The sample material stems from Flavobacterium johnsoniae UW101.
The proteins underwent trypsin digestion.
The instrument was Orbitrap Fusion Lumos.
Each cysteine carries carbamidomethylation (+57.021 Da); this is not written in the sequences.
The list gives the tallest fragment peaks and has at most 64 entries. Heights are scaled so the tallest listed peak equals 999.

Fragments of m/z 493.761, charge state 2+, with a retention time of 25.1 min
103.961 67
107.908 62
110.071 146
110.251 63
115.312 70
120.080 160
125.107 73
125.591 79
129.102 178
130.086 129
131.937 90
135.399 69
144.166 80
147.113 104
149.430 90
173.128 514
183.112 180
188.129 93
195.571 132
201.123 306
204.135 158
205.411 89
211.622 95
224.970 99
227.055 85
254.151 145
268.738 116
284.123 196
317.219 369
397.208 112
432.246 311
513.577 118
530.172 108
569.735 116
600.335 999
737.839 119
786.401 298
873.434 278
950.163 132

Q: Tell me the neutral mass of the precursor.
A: 985.507 Da, which is the difference m/z − 1.00728 multiplied by 2.

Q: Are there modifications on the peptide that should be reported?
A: No.

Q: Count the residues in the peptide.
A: 10 residues in total.

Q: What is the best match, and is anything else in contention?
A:
- LSADPADLGK (confidence 99%)

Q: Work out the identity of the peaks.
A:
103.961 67 ?
107.908 62 ?
110.071 146 ?
110.251 63 ?
115.312 70 ?
120.080 160 ?
125.107 73 ?
125.591 79 ?
129.102 178 y1-18
130.086 129 y1-17
131.937 90 ?
135.399 69 ?
144.166 80 ?
147.113 104 y1
149.430 90 ?
173.128 514 a2
183.112 180 b2-18
188.129 93 ?
195.571 132 ?
201.123 306 b2
204.135 158 y2
205.411 89 ?
211.622 95 ?
224.970 99 ?
227.055 85 ?
254.151 145 b3-18
268.738 116 ?
284.123 196 internal ADP
317.219 369 y3
397.208 112 internal PADL
432.246 311 y4
513.577 118 ?
530.172 108 ?
569.735 116 ?
600.335 999 y6
737.839 119 ?
786.401 298 y8
873.434 278 y9
950.163 132 ?

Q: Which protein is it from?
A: YD repeat protein (Fjoh_0606, A5FMC0), residues 806 to 815.

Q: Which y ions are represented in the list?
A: y1, y2, y3, y4, y6, y8 and y9.

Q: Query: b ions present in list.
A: b2.

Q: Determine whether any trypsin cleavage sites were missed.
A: Zero.